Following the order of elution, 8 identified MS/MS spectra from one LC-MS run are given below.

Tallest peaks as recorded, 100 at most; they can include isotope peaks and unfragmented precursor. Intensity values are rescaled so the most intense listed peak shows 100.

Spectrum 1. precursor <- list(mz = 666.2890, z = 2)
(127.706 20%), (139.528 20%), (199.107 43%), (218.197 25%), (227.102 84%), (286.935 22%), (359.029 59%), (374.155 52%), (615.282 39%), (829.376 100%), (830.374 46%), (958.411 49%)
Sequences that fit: {"GGRATGDVDEPEE": "probable, 90%"}
PTMs: none
Measured neutral mass: 1330.563 Da
Ions assigned: {"199.107": "EP-CO internal", "227.102": "EP internal", "374.155": "y3+", "615.282": "b7+", "829.376": "b9+", "830.374": "b9+ isotope", "958.411": "b10+"}

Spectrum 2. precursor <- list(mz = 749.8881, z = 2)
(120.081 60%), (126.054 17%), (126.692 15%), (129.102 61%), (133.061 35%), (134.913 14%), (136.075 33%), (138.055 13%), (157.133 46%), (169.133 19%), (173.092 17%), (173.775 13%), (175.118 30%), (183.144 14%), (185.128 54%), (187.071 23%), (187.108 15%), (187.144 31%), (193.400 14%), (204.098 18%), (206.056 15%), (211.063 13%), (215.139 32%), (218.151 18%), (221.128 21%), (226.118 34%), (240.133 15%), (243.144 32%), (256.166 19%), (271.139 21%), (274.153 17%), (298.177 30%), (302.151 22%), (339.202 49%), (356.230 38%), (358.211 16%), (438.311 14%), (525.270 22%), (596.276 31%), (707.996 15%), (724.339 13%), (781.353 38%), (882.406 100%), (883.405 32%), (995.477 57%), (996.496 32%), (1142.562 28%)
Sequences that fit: {"ALATFITGQGSNYR": "confident, 99%"}
PTMs: none
Measured neutral mass: 1497.762 Da
Ions assigned: {"120.081": "imm(F)", "136.075": "imm(Y)", "157.133": "a2+", "173.092": "AT internal", "175.118": "y1+", "185.128": "b2+", "187.144": "IT-CO internal", "215.139": "IT internal", "256.166": "b3+", "339.202": "b4-H2O+", "596.276": "y5+", "724.339": "y6+", "781.353": "y7+", "882.406": "y8+", "883.405": "y8+ isotope", "995.477": "y9+", "1142.562": "y10+"}

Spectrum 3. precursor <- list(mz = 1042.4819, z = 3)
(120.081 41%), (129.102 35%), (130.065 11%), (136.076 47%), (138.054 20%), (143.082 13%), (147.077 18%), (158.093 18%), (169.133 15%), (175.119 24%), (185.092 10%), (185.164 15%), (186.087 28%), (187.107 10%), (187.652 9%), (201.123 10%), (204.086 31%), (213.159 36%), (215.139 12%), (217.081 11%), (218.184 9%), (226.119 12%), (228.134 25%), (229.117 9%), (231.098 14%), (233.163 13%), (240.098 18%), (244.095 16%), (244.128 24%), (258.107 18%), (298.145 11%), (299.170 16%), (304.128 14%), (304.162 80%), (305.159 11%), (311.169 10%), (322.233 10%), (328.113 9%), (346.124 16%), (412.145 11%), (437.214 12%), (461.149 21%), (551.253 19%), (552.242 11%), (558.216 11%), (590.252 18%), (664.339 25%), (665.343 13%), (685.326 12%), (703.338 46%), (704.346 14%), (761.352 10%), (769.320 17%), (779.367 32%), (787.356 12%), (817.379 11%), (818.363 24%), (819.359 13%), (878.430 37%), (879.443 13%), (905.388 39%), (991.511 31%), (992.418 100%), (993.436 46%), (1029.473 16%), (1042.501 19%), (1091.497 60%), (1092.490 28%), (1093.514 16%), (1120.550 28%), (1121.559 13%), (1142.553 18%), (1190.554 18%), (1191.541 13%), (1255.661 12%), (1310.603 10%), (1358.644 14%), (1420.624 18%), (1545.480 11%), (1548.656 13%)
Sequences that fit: {"AASEEGELKNILGYTEDDVVSSDLNGDER": "confident, 99%"}
PTMs: none
Measured neutral mass: 3124.424 Da
Ions assigned: {"136.076": "imm(Y)", "143.082": "b2+", "158.093": "y1-NH3+", "175.119": "y1+", "304.162": "y2+", "328.113": "SEE-H2O internal", "346.124": "SEE internal", "461.149": "TEDD internal", "590.252": "y5+", "685.326": "y6-H2O+", "703.338": "y6+", "704.346": "y6+ isotope", "787.356": "b8+", "818.363": "y7+", "819.359": "y7+ isotope", "905.388": "y8+", "992.418": "y9+", "1029.473": "b10+", "1091.497": "y10+", "1092.490": "y10+ isotope", "1142.553": "b11+", "1190.554": "y11+", "1255.661": "b12+", "1310.603": "y24-H2O++", "1420.624": "y13+"}

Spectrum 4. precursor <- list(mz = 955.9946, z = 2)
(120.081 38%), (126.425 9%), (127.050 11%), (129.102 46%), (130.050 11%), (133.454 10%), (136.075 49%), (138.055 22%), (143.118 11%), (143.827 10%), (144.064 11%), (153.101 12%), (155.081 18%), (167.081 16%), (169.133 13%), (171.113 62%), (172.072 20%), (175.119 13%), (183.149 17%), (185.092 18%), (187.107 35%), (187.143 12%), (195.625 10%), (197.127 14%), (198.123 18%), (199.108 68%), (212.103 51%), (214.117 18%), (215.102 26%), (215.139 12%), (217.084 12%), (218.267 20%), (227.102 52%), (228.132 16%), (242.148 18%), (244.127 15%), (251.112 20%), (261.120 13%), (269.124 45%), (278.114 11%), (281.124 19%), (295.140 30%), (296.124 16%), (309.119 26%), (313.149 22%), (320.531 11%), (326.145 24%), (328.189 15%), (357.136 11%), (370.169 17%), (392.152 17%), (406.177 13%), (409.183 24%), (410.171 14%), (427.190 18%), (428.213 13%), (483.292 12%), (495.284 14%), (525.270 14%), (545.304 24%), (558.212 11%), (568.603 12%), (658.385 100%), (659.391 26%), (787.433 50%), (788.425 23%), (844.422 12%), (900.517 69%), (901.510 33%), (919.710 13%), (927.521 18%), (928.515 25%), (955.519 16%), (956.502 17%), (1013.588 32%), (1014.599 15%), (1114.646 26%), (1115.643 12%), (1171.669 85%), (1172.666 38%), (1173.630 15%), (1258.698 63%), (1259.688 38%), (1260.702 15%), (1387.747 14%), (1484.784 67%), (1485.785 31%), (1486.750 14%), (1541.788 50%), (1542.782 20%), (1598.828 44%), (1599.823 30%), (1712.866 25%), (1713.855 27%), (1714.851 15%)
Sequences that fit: {"TPNGGPESGTILELRLQE": "confident, 99%"}
PTMs: none
Measured neutral mass: 1909.975 Da
Ions assigned: {"130.050": "y1-H2O+", "155.081": "GP internal", "171.113": "a2+", "172.072": "NG internal", "187.143": "TI-CO internal", "197.127": "TI-H2O internal", "199.108": "b2+", "212.103": "PN internal", "215.139": "TI internal", "227.102": "PE internal", "242.148": "LQ internal", "269.124": "PNG internal", "295.140": "b3-H2O+", "296.124": "b3-NH3+", "313.149": "b3+", "326.145": "PNGG internal", "370.169": "b4+", "409.183": "b5-H2O+", "410.171": "b5-NH3+", "427.190": "b5+", "545.304": "y4+", "658.385": "y5+", "659.391": "y5+ isotope", "787.433": "y6+", "900.517": "y7+", "1013.588": "y8+", "1014.599": "y8+ isotope", "1114.646": "y9+", "1115.643": "y9+ isotope", "1171.669": "y10+", "1172.666": "y10+ isotope", "1258.698": "y11+", "1387.747": "y12+", "1484.784": "y13+", "1485.785": "y13+ isotope", "1541.788": "y14+", "1542.782": "y14+ isotope", "1598.828": "y15+", "1599.823": "y15+ isotope", "1712.866": "y16+"}

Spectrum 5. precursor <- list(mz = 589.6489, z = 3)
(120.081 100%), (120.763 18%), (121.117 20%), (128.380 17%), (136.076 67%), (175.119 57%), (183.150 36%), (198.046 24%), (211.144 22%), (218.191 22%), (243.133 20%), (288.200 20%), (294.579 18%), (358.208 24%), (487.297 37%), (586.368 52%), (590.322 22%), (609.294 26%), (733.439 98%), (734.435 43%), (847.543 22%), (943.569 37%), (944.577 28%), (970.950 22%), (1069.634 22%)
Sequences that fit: {"TSEIETYPLFVQAIR": "probable, 90%"}
PTMs: none
Measured neutral mass: 1765.925 Da
Ions assigned: {"120.081": "imm(F)", "136.076": "imm(Y)", "175.119": "y1+", "183.150": "PL-CO internal", "211.144": "PL internal", "243.133": "EI internal", "288.200": "y2+", "487.297": "y4+", "586.368": "y5+", "733.439": "y6+", "943.569": "y8+", "944.577": "y8+ isotope"}

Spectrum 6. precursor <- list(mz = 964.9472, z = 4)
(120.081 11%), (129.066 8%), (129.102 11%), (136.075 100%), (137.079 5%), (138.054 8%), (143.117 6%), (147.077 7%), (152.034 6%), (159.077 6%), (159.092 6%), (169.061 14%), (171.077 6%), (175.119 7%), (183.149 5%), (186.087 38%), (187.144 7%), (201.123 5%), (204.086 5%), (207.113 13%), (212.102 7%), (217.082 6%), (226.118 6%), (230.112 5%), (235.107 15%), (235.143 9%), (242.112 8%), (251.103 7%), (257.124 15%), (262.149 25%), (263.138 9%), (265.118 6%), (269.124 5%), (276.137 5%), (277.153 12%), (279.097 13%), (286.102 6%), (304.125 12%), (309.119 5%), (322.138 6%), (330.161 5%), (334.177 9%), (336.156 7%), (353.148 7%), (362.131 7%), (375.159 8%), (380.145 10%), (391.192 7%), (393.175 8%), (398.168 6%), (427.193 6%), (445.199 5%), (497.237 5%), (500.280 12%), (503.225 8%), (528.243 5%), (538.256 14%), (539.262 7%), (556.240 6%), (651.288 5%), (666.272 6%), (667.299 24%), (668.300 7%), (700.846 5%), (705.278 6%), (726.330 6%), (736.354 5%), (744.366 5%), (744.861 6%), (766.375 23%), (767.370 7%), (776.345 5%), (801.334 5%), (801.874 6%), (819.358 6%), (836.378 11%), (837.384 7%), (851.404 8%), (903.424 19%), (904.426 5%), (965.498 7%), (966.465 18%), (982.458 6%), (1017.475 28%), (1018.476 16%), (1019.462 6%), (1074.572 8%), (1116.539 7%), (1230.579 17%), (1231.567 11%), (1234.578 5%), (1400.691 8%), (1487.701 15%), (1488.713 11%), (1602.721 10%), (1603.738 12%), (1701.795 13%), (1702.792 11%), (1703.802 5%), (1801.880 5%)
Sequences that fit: {"GQASTDYIYDTSAGAGTYAYVVDSGINVNHVEFESR": "confident, 99%"}
PTMs: none
Measured neutral mass: 3855.760 Da
Ions assigned: {"120.081": "imm(F)", "129.066": "AG internal", "136.075": "imm(Y)", "137.079": "imm(Y) isotope", "159.077": "AS internal", "169.061": "b2-NH3+", "175.119": "y1+", "186.087": "b2+", "207.113": "YA-CO internal", "212.102": "AGT-H2O internal", "217.082": "TD internal", "230.112": "AGT internal", "235.107": "YA internal", "235.143": "YV-CO internal", "251.103": "DY-CO internal", "257.124": "b3+", "262.149": "y2+", "263.138": "YV internal", "265.118": "TY internal", "277.153": "YI internal", "279.097": "DY internal", "304.125": "GTY-H2O internal", "322.138": "GTY internal", "334.177": "AYV internal", "336.156": "TYA internal", "362.131": "TDY-H2O internal", "380.145": "TDY internal", "391.192": "y3+", "393.175": "AGTY internal", "398.168": "YAY internal", "427.193": "b5-H2O+", "445.199": "b5+", "497.237": "YAYV internal", "538.256": "y4+", "539.262": "y4+ isotope", "667.299": "y5+", "668.300": "y5+ isotope", "700.846": "y12++", "705.278": "b7-H2O+", "744.366": "y13++", "744.861": "y13++ isotope", "766.375": "y6+", "801.874": "y14++", "819.358": "b8-NH3+", "836.378": "b8+", "837.384": "b8+ isotope", "851.404": "y15++", "903.424": "y7+", "904.426": "y7+ isotope", "982.458": "y17++", "1017.475": "y8+", "1018.476": "y8+ isotope", "1116.539": "y9+", "1230.579": "y10+", "1400.691": "y12+", "1487.701": "y13+", "1488.713": "y13+ isotope", "1602.721": "y14+", "1603.738": "y14+ isotope", "1701.795": "y15+", "1702.792": "y15+ isotope", "1703.802": "y15+ 2nd isotope"}

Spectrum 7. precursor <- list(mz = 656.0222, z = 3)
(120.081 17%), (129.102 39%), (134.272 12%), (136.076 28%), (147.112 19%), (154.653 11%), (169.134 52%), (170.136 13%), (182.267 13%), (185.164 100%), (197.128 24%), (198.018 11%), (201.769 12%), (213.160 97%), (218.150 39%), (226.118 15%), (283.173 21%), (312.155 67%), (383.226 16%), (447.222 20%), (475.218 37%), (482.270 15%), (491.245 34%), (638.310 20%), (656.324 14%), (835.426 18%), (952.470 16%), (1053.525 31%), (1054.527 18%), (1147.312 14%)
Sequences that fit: {"IVLPVDYITADKFSADAK": "probable, 90%"}
PTMs: none
Measured neutral mass: 1965.045 Da
Ions assigned: {"120.081": "imm(F)", "129.102": "y1-H2O+", "136.076": "imm(Y)", "147.112": "y1+", "169.134": "PV-CO internal", "170.136": "PV-CO internal isotope", "185.164": "a2+", "197.128": "PV internal", "213.160": "b2+", "218.150": "y2+", "312.155": "PVD internal", "475.218": "PVDY internal", "491.245": "y5+", "638.310": "y6+", "952.470": "y9+", "1053.525": "y10+", "1054.527": "y10+ isotope"}

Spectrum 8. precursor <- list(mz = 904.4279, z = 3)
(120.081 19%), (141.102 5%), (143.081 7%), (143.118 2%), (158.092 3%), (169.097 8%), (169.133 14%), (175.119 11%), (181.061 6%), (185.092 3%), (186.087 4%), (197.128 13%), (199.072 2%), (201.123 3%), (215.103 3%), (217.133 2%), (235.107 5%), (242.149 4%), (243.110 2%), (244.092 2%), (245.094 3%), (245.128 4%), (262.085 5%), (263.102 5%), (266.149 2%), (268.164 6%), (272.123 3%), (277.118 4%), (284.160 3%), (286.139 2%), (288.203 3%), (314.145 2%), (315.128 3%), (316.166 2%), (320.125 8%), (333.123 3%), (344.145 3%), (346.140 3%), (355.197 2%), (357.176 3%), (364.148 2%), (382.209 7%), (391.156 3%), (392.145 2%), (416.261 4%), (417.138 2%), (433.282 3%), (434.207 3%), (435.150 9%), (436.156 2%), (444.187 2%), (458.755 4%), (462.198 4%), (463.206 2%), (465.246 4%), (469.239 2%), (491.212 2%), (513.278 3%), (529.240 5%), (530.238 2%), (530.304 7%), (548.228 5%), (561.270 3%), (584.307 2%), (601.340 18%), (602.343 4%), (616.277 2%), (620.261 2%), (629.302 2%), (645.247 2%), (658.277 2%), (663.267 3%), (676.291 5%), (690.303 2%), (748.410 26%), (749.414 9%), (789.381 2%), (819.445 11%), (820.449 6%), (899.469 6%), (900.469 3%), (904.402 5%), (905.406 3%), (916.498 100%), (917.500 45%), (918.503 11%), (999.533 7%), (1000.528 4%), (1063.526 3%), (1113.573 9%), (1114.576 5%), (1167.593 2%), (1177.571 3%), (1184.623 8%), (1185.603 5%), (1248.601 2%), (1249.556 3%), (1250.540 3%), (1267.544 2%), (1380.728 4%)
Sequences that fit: {"AAVDGFDLDFESPVANM[Oxidation]PAFANQLR": "confident, 99%"}
PTMs: oxidation on M17
Measured neutral mass: 2710.262 Da
Ions assigned: {"120.081": "imm(F)", "141.102": "PA-CO internal", "143.081": "b2+", "158.092": "y1-NH3+", "169.097": "PA internal", "169.133": "PV-CO internal", "175.119": "y1+", "185.092": "SP internal", "186.087": "AN internal", "197.128": "PV internal", "215.103": "VD internal", "235.107": "FD-CO internal", "242.149": "b3+", "243.110": "NQ internal", "245.094": "M[Oxidation]P internal", "262.085": "NM[Oxidation] internal", "263.102": "FD internal", "266.149": "SPV-H2O internal", "268.164": "PVA internal", "272.123": "VDG internal", "277.118": "FE internal", "284.160": "SPV internal", "286.139": "AVD internal", "288.203": "y2+", "314.145": "ANQ internal", "316.166": "PAF internal", "320.125": "DGF internal", "333.123": "ANM[Oxidation] internal", "344.145": "DLD internal", "346.140": "FES-H2O internal", "355.197": "SPVA internal", "357.176": "b4+", "364.148": "FES internal", "382.209": "PVAN internal", "392.145": "DFE internal", "416.261": "y3+", "435.150": "DGFD internal", "436.156": "DGFD internal isotope", "458.755": "y8++", "491.212": "FDLD internal", "513.278": "y4-NH3+", "529.240": "PVANM[Oxidation] internal", "530.304": "y4+", "561.270": "b6+", "601.340": "y5+", "602.343": "y5+ isotope", "629.302": "PAFANQ internal", "658.277": "b7-H2O+", "676.291": "b7+", "748.410": "y6+", "749.414": "y6+ isotope", "789.381": "b8+", "819.445": "y7+", "820.449": "y7+ isotope", "899.469": "y8-NH3+", "900.469": "y8-NH3+ isotope", "916.498": "y8+", "917.500": "y8+ isotope", "918.503": "y8+ 2nd isotope", "999.533": "y9-CH4SO+", "1000.528": "y9-CH4SO+ isotope", "1063.526": "y9+", "1113.573": "y10-CH4SO+", "1114.576": "y10-CH4SO+ isotope", "1177.571": "y10+", "1184.623": "y11-CH4SO+", "1267.544": "b12+", "1380.728": "y13-CH4SO+"}

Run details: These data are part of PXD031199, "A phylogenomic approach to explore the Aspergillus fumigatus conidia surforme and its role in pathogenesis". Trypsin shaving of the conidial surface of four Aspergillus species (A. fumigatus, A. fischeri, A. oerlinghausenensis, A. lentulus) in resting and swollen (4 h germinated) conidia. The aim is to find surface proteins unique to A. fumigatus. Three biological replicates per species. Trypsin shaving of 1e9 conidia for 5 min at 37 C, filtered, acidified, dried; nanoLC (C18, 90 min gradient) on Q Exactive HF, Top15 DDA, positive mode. Conditions of this sample: material: conidial surface peptides (trypsin shaving); medium: potato dextrose agar. Digestion: trypsin. Data were collected on Q Exactive HF.